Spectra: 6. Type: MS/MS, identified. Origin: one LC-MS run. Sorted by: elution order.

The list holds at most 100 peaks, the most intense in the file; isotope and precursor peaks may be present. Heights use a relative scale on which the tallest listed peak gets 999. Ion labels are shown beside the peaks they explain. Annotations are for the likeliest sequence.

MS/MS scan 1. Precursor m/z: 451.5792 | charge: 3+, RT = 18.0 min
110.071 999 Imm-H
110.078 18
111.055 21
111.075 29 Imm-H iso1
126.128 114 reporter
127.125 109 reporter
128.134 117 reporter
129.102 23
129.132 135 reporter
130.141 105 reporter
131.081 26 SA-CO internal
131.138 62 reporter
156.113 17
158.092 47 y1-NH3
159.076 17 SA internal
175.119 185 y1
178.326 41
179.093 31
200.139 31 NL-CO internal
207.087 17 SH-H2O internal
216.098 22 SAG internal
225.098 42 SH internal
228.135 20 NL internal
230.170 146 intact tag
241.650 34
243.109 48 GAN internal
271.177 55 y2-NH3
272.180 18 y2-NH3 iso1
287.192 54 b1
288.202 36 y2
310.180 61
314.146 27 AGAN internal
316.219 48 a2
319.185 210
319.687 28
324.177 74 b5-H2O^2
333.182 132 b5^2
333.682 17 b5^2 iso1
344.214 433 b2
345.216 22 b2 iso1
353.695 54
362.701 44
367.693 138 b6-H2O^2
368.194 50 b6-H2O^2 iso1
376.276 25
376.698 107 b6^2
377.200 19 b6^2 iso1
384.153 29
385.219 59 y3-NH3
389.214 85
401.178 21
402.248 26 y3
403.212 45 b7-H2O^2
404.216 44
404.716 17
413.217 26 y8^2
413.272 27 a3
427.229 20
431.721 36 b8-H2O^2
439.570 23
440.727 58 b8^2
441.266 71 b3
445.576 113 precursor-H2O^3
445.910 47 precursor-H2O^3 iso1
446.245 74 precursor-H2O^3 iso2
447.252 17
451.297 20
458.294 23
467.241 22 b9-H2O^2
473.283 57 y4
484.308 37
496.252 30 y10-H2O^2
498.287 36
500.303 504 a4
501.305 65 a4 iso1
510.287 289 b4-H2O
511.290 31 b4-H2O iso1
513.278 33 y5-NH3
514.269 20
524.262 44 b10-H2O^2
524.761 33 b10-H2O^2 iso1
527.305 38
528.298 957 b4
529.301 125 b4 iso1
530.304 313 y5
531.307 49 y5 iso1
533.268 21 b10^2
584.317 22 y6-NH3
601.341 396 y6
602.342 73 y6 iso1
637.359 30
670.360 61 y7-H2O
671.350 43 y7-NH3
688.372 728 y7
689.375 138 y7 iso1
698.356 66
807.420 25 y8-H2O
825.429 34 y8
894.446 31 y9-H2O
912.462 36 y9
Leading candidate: [TMT6plex]-GGPSHSAGANLR (99%)
Chemical formula: C53[13C]4H94N19[15N]O18 | Calculated monoisotopic mass: 1351.7160 Da | Matched intensity: 88% | Stretches of unproven order: none

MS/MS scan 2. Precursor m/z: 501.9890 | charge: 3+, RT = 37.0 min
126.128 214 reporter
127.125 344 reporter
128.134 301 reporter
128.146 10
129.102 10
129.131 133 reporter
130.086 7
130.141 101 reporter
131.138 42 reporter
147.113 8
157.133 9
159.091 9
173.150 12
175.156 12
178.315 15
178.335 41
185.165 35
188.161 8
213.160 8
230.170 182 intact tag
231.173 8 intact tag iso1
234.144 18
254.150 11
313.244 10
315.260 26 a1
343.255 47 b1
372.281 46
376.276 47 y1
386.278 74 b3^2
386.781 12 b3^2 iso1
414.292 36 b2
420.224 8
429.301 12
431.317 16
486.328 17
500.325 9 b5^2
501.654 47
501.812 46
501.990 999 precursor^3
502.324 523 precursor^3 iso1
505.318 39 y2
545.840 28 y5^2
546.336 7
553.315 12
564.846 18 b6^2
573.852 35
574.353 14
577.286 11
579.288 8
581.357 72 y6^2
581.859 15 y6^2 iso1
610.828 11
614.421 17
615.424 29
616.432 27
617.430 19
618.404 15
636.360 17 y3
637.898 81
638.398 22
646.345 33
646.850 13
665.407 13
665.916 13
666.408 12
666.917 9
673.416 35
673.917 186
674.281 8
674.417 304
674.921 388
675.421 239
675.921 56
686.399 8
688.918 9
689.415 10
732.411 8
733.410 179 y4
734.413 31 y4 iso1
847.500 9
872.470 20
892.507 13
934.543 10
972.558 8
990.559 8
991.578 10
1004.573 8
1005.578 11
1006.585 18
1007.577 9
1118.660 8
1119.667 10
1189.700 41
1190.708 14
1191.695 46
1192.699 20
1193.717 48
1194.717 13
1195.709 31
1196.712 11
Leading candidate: [TMT6plex]-LAK[TMT6plex]PMEK[TMT6plex] (99%)
Chemical formula: C60[13C]12H125N12[15N]3O16S | Calculated monoisotopic mass: 1502.9463 Da | Matched intensity: 59% | Stretches of unproven order: none

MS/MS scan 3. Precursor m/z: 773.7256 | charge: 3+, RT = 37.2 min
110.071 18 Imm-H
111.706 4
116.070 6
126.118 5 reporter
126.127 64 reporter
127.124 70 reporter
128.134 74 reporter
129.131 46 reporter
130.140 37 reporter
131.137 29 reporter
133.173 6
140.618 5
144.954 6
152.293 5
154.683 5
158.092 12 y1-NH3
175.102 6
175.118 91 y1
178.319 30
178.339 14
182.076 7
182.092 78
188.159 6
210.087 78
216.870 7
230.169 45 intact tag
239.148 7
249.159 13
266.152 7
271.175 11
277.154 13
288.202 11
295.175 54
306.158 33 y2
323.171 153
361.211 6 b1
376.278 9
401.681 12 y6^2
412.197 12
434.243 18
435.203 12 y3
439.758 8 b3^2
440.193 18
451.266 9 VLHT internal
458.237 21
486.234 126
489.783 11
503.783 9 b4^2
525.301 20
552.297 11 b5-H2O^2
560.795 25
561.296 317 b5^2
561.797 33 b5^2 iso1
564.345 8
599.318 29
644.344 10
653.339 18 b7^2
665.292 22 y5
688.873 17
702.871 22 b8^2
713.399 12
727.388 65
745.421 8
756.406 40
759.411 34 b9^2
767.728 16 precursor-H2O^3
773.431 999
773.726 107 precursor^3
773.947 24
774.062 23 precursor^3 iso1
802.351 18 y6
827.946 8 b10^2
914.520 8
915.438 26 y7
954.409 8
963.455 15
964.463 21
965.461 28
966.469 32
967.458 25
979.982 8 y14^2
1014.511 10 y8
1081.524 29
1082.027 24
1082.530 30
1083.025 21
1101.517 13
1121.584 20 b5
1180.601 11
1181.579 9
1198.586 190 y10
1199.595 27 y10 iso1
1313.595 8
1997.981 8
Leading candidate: [TMT6plex]-MC[Carbamidomethyl]K[TMT6plex]QDPSVLHTEEMR (99%)
Chemical formula: C91[13C]8H165N25[15N]2O30S3 | Calculated monoisotopic mass: 2318.1587 Da | Matched intensity: 39% | Stretches of unproven order: C2-K3, P6-S7, T11-E12

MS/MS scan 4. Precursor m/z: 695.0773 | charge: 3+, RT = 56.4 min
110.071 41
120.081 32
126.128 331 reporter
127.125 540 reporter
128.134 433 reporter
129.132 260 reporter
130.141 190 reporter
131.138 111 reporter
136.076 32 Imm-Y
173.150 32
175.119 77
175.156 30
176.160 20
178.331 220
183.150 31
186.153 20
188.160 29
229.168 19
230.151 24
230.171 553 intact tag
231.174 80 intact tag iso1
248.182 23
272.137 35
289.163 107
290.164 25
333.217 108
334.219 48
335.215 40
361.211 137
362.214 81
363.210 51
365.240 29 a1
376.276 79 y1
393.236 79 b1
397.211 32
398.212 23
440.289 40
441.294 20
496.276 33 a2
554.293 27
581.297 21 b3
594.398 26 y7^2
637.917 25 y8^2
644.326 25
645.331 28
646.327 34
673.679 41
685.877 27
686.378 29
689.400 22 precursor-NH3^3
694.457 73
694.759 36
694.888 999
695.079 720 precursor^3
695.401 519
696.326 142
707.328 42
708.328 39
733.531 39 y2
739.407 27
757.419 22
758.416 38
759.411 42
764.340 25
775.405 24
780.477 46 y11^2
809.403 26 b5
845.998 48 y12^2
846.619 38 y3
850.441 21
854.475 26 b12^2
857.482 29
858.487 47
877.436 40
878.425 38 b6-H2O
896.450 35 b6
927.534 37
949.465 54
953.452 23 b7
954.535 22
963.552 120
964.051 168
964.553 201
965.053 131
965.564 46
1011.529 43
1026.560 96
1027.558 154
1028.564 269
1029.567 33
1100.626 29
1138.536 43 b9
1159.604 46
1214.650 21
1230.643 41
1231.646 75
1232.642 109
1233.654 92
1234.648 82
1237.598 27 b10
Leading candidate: [TMT6plex]-YMGDLSGGQVLK[TMT6plex]K[TMT6plex] (99%)
Chemical formula: C85[13C]12H162N19[15N]3O25S | Calculated monoisotopic mass: 2082.2116 Da | Matched intensity: 41% | Stretches of unproven order: D4-L5, G8-Q9

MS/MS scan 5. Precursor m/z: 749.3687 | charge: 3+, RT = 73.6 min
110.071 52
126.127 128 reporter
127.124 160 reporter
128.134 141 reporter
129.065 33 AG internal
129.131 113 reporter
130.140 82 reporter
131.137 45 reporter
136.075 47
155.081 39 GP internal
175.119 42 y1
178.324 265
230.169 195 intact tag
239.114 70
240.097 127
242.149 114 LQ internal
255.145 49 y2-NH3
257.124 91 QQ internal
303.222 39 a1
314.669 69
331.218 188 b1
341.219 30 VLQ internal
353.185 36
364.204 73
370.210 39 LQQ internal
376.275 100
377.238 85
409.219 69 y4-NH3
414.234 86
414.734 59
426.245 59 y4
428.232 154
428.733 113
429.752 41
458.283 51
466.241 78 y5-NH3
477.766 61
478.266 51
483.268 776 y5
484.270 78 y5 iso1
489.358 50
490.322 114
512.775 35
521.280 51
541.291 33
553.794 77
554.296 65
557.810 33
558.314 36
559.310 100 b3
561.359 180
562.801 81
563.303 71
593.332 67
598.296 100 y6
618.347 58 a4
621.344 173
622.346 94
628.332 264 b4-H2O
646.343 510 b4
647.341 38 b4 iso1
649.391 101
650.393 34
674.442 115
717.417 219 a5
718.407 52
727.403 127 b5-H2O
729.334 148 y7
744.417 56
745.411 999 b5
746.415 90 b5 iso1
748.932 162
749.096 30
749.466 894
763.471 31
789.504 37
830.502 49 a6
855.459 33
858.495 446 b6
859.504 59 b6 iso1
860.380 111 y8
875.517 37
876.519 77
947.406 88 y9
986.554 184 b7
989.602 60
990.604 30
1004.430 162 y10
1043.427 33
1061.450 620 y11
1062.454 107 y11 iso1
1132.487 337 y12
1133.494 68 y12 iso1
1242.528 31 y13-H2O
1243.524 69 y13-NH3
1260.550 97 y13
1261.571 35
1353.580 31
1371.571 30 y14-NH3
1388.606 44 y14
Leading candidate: [TMT6plex]-TPMSVLQQAGGSMMDGPGPR (99%)
Chemical formula: C90[13C]4H157N26[15N]O30S3 | Calculated monoisotopic mass: 2245.0856 Da | Matched intensity: 63% | Stretches of unproven order: P2-M3, P17-P19

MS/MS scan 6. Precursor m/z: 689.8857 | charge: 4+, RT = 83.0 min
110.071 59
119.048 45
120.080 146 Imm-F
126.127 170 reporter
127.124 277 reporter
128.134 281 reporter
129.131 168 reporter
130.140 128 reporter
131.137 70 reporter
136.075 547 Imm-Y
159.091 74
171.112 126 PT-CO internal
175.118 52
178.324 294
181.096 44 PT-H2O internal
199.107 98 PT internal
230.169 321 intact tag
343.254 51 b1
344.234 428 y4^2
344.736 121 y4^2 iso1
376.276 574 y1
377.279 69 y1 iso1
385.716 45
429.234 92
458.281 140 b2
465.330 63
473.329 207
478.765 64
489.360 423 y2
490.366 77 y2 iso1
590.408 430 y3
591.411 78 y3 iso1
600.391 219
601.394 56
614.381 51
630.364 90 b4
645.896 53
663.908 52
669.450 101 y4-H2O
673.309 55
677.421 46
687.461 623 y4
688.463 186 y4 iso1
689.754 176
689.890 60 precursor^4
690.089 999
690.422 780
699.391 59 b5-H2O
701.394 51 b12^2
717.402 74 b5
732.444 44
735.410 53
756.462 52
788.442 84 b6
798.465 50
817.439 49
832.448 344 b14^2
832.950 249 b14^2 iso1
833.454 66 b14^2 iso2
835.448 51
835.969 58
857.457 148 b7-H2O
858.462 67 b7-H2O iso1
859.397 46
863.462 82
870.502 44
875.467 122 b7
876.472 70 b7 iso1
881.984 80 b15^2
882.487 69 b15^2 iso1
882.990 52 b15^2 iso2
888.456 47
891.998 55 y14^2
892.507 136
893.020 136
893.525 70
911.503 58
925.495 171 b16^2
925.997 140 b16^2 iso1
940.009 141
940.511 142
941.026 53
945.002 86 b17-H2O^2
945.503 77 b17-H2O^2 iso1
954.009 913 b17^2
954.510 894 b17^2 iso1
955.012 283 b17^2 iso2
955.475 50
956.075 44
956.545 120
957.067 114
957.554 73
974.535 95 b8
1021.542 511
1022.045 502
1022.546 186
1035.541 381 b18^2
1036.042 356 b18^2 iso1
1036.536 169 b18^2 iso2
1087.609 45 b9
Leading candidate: [TMT6plex]-IDATSASVLASRFDVSGYPTIK[TMT6plex] (99%)
Chemical formula: C118[13C]8H204N28[15N]2O38 | Calculated monoisotopic mass: 2755.5162 Da | Matched intensity: 63% | Stretches of unproven order: A3-T4, A10-R12, F13-D14

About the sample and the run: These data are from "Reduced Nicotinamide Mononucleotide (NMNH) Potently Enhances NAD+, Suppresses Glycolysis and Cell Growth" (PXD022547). Origin (species): Homo sapiens. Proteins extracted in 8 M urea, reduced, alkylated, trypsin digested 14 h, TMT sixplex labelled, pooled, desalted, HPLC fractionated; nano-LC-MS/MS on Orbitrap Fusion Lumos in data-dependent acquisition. The sample: material: cultured cells. For digestion, trypsin was used. The instrument was Orbitrap Fusion Lumos, and the fragmentation method was HCD.